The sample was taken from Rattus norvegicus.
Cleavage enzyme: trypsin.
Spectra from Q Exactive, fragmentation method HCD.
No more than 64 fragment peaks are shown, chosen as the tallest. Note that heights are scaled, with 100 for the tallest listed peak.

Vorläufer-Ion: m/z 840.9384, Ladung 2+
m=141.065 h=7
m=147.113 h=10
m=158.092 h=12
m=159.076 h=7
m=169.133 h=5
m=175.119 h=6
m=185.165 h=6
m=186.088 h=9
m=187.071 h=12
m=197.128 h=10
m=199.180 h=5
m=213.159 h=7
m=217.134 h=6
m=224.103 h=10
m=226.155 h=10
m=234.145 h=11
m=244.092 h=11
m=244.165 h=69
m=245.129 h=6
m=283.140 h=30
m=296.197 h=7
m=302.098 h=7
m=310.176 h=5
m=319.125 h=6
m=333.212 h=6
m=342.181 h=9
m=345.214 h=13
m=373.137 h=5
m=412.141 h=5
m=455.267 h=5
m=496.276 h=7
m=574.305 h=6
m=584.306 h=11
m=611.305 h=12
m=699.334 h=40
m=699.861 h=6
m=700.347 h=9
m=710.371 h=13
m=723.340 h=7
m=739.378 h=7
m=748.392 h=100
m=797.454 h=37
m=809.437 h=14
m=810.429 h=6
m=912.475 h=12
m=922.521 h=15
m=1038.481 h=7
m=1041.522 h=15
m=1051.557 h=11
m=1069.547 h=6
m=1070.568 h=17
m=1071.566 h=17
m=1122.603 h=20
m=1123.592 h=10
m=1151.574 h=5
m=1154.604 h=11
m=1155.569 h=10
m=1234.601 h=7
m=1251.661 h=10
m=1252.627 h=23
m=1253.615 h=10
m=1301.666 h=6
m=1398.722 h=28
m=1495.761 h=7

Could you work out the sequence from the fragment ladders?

Since the precursor at m/z 840.9384 has charge 2+, its neutral mass is 1679.862 Da.

y ions, from the C-terminus, starting at water plus a proton (19.018):
y1 147.113: +128.095 = K
y2 244.165: +97.052 = P
y3 345.214: +101.049 = T
y(n) 797.454: +452.240 = a gap, not read here
y(n) 912.475: +115.021 = D
y(n) 1041.522: +129.047 = E
y(n) 1154.604: +113.082 = L/I
y(n) 1301.666: +147.062 = F
y(n) 1398.722: +97.056 = P
y(n) 1495.761: +97.039 = P
Last y -> MH+ (whole peptide): 185.11 = a gap, perhaps G + K

b series, N-terminal residue first, counted from a proton (1.007):
b2 186.088: +185.081 = a gap, perhaps A + N, or G + Q
b3 283.140: +97.052 = P

The steps fix (185.081 Da)PPFLED(452.240 Da)TPK, where a mass stands for residues that they leave open. L = Leu or Ile.

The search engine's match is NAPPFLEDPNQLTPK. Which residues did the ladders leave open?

185.081: NA, 185.080 by calculation
452.240: PNQL, 452.238 by calculation
The peptide's calculated mass is 1679.852 Da.

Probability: 0.90
Fragment matches: 147.11 (y1) | 158.09 (a2) | 186.09 (b2) | 217.13 (internal PF-CO) | 226.16 (y2-H2O) | 244.17 (y2) | 245.13 (internal PF) | 283.14 (b3) | 342.18 (internal PPF) | 345.21 (y3) | 455.27 (internal PPFL) | 584.31 (internal PPFLE) | 699.33 (internal PPFLED) | 699.86 (y12++) | 739.38 (y13-H2O++) | 748.39 (y13++) | 797.45 (y7) | 912.48 (y8) | 1041.52 (y9) | 1154.60 (y10) | 1301.67 (y11) | 1398.72 (y12) | 1495.76 (y13)
Looks chimeric with: GEDQEAELVVDYVSK/2 at m/z 840.90, with 187.07 (b2) | 234.15 (y2) | 302.10 (b3) | 333.21 (y3) | 496.28 (y4) | 611.31 (y5) | 710.37 (y6) | 809.44 (y7) | 922.52 (y8) | 1122.60 (y10)